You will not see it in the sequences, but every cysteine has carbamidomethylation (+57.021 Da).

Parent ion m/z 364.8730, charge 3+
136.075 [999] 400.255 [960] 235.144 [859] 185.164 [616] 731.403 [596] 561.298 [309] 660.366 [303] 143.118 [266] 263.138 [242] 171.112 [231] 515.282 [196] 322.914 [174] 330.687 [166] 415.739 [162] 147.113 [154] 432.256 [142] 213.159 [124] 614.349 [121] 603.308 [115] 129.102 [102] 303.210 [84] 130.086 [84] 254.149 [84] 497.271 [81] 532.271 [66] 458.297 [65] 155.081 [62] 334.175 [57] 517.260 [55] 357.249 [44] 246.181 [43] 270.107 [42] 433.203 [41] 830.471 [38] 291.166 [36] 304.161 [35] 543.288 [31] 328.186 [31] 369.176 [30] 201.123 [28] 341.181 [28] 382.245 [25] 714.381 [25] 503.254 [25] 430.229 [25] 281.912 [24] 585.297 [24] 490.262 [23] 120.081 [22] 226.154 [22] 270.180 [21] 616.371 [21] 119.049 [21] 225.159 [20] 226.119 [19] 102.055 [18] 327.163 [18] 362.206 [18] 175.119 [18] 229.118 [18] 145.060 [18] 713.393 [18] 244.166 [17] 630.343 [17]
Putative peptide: VYVAVEERK (confidence 99%)
Modified residues: none
Chemical formula: C49H81N13O15
Calculated monoisotopic mass: 1091.5975 Da
Precursor mass error: -0.3 ppm
Cleavages seen: 8 of 8
Source protein: Polymeric immunoglobulin receptor (PIGR, P01833)
Measured neutral mass: 1091.597 Da
Residues the ladder does not order: none
Annotated peaks: 147.11 is y1, 303.21 is y2, 432.26 is y3, 561.30 is y4, 660.37 is y5, 330.69 is y5²⁺, 731.40 is y6, 830.47 is y7, 415.74 is y7²⁺, 497.27 is y8²⁺, 263.14 is b2, 362.21 is b3, 129.10 is y1-H2O, 130.09 is y1-NH3, 543.29 is y4-H2O, 713.39 is y6-H2O, 714.38 is y6-NH3, 235.14 is a2, 143.12 is internal-VA-CO, 171.11 is internal-VA, 201.12 is internal-VE-CO, 229.12 is internal-VE, 270.18 is internal-VAV, 334.18 is internal-YVA, 102.06 is E immonium, 136.08 is Y immonium

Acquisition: The sample comes from Homo sapiens. Sample details: material: colorectal tissue, microdissected cells (FFPE); clinical group: adenoma. Fragmentation = HCD.